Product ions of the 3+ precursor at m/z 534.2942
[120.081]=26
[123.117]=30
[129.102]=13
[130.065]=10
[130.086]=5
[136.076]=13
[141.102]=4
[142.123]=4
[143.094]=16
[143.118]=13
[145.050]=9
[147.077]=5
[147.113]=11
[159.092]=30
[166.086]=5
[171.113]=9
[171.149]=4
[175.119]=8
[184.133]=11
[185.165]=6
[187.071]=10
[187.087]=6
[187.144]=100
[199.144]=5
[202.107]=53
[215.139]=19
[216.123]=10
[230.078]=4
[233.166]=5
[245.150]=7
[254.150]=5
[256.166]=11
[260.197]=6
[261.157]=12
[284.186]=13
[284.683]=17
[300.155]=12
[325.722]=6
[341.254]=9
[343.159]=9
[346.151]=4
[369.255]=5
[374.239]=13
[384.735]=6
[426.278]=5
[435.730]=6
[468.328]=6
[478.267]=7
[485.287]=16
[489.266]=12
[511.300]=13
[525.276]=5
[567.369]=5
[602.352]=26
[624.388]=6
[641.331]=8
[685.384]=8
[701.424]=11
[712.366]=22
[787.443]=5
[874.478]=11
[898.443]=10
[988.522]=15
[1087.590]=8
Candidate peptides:
* TIEGIVNSYIHIGGK (0.99)
Elemental formula: C72H117N19O22
Precursor mass error: -0.8 ppm
Matched intensity: 33%
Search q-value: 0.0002
Species: Ectocarpus siliculosus
Measured neutral mass: 1599.861 Da
Fragment ions:
[120.081]=26 (n/a)
[123.117]=30 (n/a)
[129.102]=13 (y1-H2O)
[130.065]=10 (n/a)
[130.086]=5 (y1-NH3)
[136.076]=13 (immonium Y)
[141.102]=4 (n/a)
[142.123]=4 (n/a)
[143.094]=16 (n/a)
[143.118]=13 (n/a)
[145.050]=9 (n/a)
[147.077]=5 (n/a)
[147.113]=11 (y1)
[159.092]=30 (n/a)
[166.086]=5 (n/a)
[171.113]=9 (n/a)
[171.149]=4 (n/a)
[175.119]=8 (n/a)
[184.133]=11 (n/a)
[185.165]=6 (n/a)
[187.071]=10 (n/a)
[187.087]=6 (n/a)
[187.144]=100 (a2)
[199.144]=5 (n/a)
[202.107]=53 (n/a)
[215.139]=19 (b2)
[216.123]=10 (n/a)
[230.078]=4 (n/a)
[233.166]=5 (n/a)
[245.150]=7 (n/a)
[254.150]=5 (n/a)
[256.166]=11 (n/a)
[260.197]=6 (n/a)
[261.157]=12 (y3)
[284.186]=13 (n/a)
[284.683]=17 (n/a)
[300.155]=12 (internal IEG)
[325.722]=6 (n/a)
[341.254]=9 (n/a)
[343.159]=9 (n/a)
[346.151]=4 (n/a)
[369.255]=5 (n/a)
[374.239]=13 (y4)
[384.735]=6 (n/a)
[426.278]=5 (n/a)
[435.730]=6 (n/a)
[468.328]=6 (n/a)
[478.267]=7 (n/a)
[485.287]=16 (n/a)
[489.266]=12 (n/a)
[511.300]=13 (y5)
[525.276]=5 (n/a)
[567.369]=5 (n/a)
[602.352]=26 (n/a)
[624.388]=6 (y6)
[641.331]=8 (n/a)
[685.384]=8 (n/a)
[701.424]=11 (n/a)
[712.366]=22 (n/a)
[787.443]=5 (y7)
[874.478]=11 (y8)
[898.443]=10 (n/a)
[988.522]=15 (y9)
[1087.590]=8 (y10)

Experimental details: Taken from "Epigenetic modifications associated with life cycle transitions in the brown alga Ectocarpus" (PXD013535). Sampled organism(s): Ectocarpus siliculosus. Recorded for this sample: strain: Ec32; material: histones from isolated nuclei; extract: acid-extracted histones, SDS-PAGE gel band, protease digest. Digestion protease: trypsin. Tandem mass spectra were obtained on Q Exactive HF-X by means of HCD fragmentation.